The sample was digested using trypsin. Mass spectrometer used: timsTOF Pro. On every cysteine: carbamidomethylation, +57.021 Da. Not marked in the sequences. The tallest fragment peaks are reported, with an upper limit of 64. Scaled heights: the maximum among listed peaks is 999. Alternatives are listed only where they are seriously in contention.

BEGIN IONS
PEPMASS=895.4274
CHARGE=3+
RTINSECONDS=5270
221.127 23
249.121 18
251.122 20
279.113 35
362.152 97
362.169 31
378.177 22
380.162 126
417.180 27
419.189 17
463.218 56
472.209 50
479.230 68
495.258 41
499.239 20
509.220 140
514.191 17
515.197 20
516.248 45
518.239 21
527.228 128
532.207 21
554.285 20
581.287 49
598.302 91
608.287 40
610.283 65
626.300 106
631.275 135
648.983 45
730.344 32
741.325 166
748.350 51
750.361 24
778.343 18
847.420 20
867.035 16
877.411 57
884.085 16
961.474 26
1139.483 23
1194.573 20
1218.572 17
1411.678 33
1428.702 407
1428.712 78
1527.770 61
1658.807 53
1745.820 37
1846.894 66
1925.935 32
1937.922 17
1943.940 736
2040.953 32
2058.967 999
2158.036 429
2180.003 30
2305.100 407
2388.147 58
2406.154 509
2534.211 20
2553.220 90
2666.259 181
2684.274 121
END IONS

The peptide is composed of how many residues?
22 residues.

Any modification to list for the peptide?
None to report.

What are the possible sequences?
MFTFVDPTSMVPLQENVYIHCR
Probability correct: 0.99

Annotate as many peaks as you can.
221.13 int FT-CO
249.12 int FT
251.12 a2
279.11 b2
362.15 b3-H2O
362.17 int FVD
380.16 b3
417.18 int PTSM
463.22 int TFVD
472.21 y3
495.26 int FTFV
499.24 a4
509.22 b4-H2O
516.25 int PTSMV
527.23 b4
598.30 a5
608.29 b5-H2O
626.30 b5
741.33 b6
748.35 y5
847.42 y6
1139.48 b10-H2O
1194.57 y20-H2O^2
1218.57 y9
1411.68 y11-NH3
1428.70 y11
1527.77 y12
1658.81 y13
1846.89 y15
1925.94 y16-H2O
1943.94 y16
2040.95 y17-H2O
2058.97 y17
2158.04 y18
2305.10 y19
2388.15 y20-H2O
2406.15 y20
2553.22 y21
2684.27 parent

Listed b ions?
b2, b3, b4, b5 and b6.